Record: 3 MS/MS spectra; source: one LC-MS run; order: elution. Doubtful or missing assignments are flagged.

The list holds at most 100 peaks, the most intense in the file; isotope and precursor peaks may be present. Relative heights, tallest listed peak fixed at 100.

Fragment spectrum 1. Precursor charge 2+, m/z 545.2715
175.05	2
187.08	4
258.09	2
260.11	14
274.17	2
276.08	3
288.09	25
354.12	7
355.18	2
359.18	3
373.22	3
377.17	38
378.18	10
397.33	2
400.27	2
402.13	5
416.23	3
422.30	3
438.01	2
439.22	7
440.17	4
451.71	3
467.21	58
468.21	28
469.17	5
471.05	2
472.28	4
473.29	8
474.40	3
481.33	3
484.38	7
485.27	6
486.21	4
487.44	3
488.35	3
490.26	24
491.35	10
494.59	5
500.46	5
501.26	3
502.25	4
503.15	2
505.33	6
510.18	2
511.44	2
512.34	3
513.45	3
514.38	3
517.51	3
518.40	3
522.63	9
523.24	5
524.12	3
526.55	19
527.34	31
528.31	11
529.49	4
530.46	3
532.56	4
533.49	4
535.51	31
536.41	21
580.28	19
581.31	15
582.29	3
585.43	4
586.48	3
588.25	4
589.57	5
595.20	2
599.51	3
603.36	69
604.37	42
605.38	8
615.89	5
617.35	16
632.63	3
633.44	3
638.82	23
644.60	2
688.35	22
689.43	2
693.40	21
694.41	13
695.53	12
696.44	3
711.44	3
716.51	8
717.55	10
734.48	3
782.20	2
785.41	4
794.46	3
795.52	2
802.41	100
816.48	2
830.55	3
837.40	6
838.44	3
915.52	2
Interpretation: TWNADEVVR
Certainty: confident
Calculated monoisotopic mass: 1088.5251 Da
Error: +3.1 ppm
Intensity explained: 23%
Cleavages seen: 7 of 8
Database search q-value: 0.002
Labelled peaks: [(802.41, "y7"), (288.09, "b2"), (688.35, "y6"), (617.35, "y5"), (260.11, "a2"), (473.29, "b4"), (402.13, "b3"), (502.25, "y4"), (785.41, "y7-17"), (588.25, "b5"), (373.22, "y3"), (474.40, "b4 isotope"), (274.17, "y2"), (175.05, "y1"), (915.52, "b8"), (689.43, "y6 isotope")]

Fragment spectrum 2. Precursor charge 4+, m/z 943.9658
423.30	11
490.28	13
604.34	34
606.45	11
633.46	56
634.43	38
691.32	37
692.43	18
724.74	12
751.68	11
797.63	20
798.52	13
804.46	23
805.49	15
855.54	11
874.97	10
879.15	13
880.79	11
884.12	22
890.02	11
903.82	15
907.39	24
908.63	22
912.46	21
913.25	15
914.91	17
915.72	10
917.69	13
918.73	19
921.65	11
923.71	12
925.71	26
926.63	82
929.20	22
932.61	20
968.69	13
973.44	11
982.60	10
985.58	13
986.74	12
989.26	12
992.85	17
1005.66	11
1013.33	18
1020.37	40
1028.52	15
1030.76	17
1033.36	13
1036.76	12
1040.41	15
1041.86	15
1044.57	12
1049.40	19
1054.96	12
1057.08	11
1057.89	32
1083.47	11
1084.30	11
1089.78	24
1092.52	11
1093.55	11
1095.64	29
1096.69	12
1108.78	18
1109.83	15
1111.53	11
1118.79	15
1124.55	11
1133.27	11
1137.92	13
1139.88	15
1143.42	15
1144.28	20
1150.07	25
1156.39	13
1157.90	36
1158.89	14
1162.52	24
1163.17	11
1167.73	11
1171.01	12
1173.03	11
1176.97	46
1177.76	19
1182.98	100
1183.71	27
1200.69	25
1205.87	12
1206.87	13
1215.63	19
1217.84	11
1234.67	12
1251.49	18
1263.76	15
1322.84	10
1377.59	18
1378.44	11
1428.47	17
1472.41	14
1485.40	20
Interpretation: NIVSDVISELYGATKEDTFLQSQTLSELSNDAER
Certainty: probable
Calculated monoisotopic mass: 3771.8327 Da
Error: +0.4 ppm
Intensity explained: 20%
Cleavages seen: 10 of 33
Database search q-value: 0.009
Labelled peaks: [(1182.98, "y32^3"), (1020.37, "y9"), (691.32, "y6"), (604.34, "y5"), (1162.52, "b21^2"), (804.46, "y7"), (1485.40, "b27^2"), (1215.63, "b11-18"), (692.43, "y6 isotope"), (805.49, "y7 isotope"), (968.69, "b18^2"), (490.28, "y4"), (1156.39, "y20^2"), (1234.67, "y11")]

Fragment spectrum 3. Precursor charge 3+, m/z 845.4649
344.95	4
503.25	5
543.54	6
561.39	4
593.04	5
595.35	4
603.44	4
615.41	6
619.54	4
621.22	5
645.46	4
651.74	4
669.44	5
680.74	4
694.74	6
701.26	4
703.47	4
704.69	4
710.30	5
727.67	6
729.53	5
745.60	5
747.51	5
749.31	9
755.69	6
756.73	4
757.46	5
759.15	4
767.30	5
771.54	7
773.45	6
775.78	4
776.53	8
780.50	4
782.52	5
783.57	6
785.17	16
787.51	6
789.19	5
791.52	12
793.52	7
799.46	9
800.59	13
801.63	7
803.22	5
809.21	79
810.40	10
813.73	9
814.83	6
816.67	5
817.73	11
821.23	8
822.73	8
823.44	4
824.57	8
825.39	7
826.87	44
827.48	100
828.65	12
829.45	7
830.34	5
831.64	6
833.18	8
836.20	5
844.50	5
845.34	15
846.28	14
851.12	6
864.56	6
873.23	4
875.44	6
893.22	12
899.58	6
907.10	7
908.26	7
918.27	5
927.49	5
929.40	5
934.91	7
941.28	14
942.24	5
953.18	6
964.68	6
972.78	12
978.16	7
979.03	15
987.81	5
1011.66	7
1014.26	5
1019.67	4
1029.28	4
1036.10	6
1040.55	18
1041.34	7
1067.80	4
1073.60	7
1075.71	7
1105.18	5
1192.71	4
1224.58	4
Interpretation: none found

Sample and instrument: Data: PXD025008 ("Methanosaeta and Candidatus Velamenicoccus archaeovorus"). The proteins underwent trypsin digestion. Spectra from LTQ Orbitrap Velos, fragmentation method CID. Expect fragment mass errors of up to 0.5 m/z.